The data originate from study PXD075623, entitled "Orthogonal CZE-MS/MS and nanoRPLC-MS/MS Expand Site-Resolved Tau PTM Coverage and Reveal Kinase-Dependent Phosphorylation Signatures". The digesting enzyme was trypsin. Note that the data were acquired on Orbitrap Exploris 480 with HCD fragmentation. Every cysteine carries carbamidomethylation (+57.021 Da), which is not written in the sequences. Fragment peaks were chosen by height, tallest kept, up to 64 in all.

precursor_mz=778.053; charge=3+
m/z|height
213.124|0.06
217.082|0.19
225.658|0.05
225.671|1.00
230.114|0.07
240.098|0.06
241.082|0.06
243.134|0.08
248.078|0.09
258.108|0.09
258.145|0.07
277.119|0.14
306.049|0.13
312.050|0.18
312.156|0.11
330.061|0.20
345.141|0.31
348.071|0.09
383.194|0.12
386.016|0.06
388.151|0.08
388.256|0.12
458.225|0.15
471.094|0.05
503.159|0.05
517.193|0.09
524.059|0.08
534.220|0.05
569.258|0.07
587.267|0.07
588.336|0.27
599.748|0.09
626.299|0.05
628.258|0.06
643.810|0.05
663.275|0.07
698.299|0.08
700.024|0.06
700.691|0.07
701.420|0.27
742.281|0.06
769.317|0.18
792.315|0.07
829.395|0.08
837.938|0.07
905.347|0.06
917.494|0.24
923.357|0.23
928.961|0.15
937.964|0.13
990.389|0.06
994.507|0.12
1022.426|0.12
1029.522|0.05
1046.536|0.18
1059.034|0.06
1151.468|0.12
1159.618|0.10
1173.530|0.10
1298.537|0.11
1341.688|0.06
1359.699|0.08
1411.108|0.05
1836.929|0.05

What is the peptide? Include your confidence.
TDQLEEEKAELESEIAELQK
Assignment confidence: 99%

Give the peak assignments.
{"b2": 217.082, "y2-NH3": 258.145, "b3": 345.141, "y3": 388.256, "b4": 458.225, "b5-H2O": 569.258, "b5": 587.267, "y5": 588.336, "b11++": 643.810, "b6-H2O": 698.299, "y6": 701.420, "y8": 917.494, "y16-H2O++": 928.961, "y16++": 937.964, "y17++": 994.507, "y9": 1046.536, "y10": 1159.618, "b10": 1173.530, "y12-H2O": 1341.688, "y12": 1359.699}

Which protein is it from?
Protein FosB (FOSB, P53539), residues 187 to 206.

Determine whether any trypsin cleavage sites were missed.
1, namely after K8.

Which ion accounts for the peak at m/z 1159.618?
m/z 1159.618 is identified as y10, representing the last 10 residues (LESEIAELQK), charge 1+.

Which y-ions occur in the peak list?
y3, y5, y6, y8, y9, y10, y12, y16 and y17.